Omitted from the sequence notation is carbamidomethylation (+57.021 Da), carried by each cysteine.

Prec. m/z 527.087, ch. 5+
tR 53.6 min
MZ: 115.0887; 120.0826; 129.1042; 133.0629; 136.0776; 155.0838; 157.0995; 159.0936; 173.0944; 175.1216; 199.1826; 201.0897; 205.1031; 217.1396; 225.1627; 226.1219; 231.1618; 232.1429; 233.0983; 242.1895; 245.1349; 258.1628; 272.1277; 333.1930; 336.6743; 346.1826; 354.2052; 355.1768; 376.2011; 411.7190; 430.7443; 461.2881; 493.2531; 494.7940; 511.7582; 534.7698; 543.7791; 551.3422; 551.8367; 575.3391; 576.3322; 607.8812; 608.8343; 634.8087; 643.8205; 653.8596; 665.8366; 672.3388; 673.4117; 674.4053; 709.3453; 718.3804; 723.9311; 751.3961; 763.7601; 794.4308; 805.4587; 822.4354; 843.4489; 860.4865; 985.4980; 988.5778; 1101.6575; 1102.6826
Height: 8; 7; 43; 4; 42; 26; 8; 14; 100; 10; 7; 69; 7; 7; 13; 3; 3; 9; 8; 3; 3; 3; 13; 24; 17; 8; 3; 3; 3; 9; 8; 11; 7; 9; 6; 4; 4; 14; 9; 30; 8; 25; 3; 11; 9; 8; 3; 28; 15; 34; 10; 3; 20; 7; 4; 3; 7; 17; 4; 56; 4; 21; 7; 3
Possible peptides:
1. AEAAGHRDTLYTMLIKWVNKTGR | 0.99
PTMs: none | Formula: C116H187N35O33S | Calculated monoisotopic mass: 2630.3751 Da | Matched intensity: 71% | Order not fixed by the main ion series: A1-E2, G5-L10
Assigned peaks:
mz,ion
136.0776,imm. Y
159.0936,imm. W
173.0944,a2
175.1216,y1
201.0897,b2
205.1031,int TM-CO
217.1396,int ML-CO
232.1429,y2
233.0983,int TM
242.1895,int IK
245.1349,int ML
272.1277,b3
333.1930,y3
346.1826,int TML
430.7443,y7²⁺
461.2881,y4
494.7940,y8²⁺
511.7582,b10²⁺
551.3422,y9²⁺
575.3391,y5
607.8812,y10²⁺
634.8087,b12-H2O²⁺
643.8205,b12²⁺
673.4117,y11²⁺
674.4053,y6
709.3453,b13²⁺
723.9311,y12²⁺
763.7601,y19³⁺
805.4587,y13²⁺
822.4354,b15²⁺
843.4489,y7-NH3
860.4865,y7
988.5778,y8
1101.6575,y9

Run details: The sample was taken from Homo sapiens. Digestion protease: trypsin. The fragments were produced by HCD.